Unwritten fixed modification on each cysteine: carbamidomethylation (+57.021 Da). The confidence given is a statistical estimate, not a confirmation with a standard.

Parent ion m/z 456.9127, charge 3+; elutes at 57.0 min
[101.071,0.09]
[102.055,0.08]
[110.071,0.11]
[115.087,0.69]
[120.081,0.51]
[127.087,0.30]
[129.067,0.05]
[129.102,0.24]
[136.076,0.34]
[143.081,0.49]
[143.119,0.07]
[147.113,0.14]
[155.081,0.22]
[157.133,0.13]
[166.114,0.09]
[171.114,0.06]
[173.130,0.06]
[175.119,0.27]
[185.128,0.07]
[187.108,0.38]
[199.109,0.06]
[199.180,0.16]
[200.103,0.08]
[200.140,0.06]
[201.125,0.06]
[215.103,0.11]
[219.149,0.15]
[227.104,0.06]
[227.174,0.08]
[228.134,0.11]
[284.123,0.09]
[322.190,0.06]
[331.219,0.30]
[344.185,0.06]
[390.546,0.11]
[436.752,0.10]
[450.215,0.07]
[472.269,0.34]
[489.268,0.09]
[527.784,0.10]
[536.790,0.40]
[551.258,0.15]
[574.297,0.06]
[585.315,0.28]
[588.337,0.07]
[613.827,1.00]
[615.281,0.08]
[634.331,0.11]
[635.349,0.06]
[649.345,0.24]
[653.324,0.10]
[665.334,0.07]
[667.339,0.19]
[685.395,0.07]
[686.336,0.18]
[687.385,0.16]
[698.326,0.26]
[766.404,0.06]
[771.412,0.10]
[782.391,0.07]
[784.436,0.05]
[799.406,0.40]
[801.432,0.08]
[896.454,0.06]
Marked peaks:
101.071  AG-CO internal
102.055  imm. E
115.087  a2
127.087  GP-CO internal
129.067  AG internal
143.081  b2
155.081  GP internal
166.114  y2++
175.119  y1
199.109  PE-CO internal
199.180  LI-CO internal
200.103  b3
227.104  PE internal
227.174  LI internal
284.123  GPE internal
331.219  y2
390.546  y10+++
436.752  y7++
472.269  y8++
527.784  y9-H2O++
536.790  y9++
585.315  y10++
613.827  y11++
649.345  y12++
784.436  y6-NH3
Possible peptides:
#1 AAGPEAAELIDRR (prob. 99%)
Modified residues: none
Theoretical neutral mass: 1367.7157 Da
Matched intensity: 53%
Bond coverage: 8 of 12
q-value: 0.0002
Neutral mass: 1367.716 Da
Order not shown by the fragments: A7-D11

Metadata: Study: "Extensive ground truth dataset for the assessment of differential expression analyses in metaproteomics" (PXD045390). Proteins were subjected to digestion with trypsin. Run on Orbitrap Exploris 480, fragmented with HCD.